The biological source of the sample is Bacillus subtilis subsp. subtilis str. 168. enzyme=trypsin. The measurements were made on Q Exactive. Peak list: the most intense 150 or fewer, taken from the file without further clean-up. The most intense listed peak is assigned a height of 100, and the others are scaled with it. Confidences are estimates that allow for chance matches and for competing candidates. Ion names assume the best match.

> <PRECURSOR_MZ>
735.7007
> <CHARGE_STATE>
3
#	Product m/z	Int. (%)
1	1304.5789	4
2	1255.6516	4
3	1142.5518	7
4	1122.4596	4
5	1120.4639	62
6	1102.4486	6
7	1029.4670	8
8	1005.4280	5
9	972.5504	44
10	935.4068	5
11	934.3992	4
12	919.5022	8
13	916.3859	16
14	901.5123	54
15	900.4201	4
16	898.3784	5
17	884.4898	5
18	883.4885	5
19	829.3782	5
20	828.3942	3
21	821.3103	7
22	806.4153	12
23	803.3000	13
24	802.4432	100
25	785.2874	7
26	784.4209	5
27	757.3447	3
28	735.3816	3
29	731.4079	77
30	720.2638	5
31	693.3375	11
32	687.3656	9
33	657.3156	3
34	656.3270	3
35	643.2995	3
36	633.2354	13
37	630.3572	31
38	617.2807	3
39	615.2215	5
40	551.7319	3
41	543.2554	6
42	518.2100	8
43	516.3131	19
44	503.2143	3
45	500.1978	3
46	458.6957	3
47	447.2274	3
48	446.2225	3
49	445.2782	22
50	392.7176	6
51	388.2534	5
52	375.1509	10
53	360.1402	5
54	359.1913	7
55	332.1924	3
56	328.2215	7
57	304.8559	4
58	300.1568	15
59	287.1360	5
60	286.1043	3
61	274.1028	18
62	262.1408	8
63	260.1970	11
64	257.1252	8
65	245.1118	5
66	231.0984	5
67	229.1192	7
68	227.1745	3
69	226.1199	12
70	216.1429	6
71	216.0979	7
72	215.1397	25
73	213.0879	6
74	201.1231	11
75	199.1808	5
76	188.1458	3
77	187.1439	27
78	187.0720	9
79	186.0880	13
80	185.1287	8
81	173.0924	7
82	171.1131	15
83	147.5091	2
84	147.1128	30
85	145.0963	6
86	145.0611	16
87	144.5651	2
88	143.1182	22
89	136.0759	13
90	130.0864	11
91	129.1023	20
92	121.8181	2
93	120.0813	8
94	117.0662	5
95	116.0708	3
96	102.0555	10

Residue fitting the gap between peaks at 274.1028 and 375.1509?
Gap of 101.0481 observed, consistent with residue mass 101.0477 for threonine (T).

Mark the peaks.
147.1128 → y1 +K
260.1970 → y2 +I
388.2534 → y3 +Q
445.2782 → y4 +G
516.3131 → y5 +A
630.3572 → y6 +N
731.4079 → y7 +T
802.4432 → y8 +A
901.5123 → y9 +V
972.5504 → y10 +A
145.0611 → b2 +SG
274.1028 → b3 +E
375.1509 → b4 +T
518.2100 → b5 +E[Methyl]
633.2354 → b6 +D
720.2638 → b7 +S
821.3103 → b8 +T
934.3992 → b9 +I
1005.4280 → b10 +A
1120.4639 → b11 +D
1304.5789 → b13 +IA
129.1023 → y1-H2O
130.0864 → y1-NH3
784.4209 → y8-H2O
392.7176 → y8-H2O++
883.4885 → y9-H2O
884.4898 → y9-NH3
500.1978 → b5-H2O
615.2215 → b6-H2O
803.3000 → b8-H2O
916.3859 → b9-H2O
1102.4486 → b11-H2O
117.0662 → a2
143.1182 → int. AV-CO
145.0963 → int. AT-CO
171.1131 → int. AV
173.0924 → int. AT
185.1287 → int. IA
186.0880 → int. NA
187.0720 → int. GE
187.1439 → int. TI-CO
201.1231 → int. DI-CO
213.0879 → int. ET-H2O
215.1397 → int. TI
216.0979 → int. TN
229.1192 → int. DI
231.0984 → int. ET
245.1118 → int. TE[Methyl]
257.1252 → int. AGQ
287.1360 → int. ATN
300.1568 → int. IAD
360.1402 → int. TE[Methyl]D
102.0555 → immonium E
188.1458 → int. TI-CO isotope
216.1429 → int. TI isotope

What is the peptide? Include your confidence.
#1 SGETE[Methyl]DSTIADIAVATNAGQIK: 0.90

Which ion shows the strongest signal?
You are looking at y8 at m/z 802.4432, which corresponds to the last 8 residues (ATNAGQIK), charge 1+.

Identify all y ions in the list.
y1, y2, y3, y4, y5, y6, y7, y8, y9 and y10.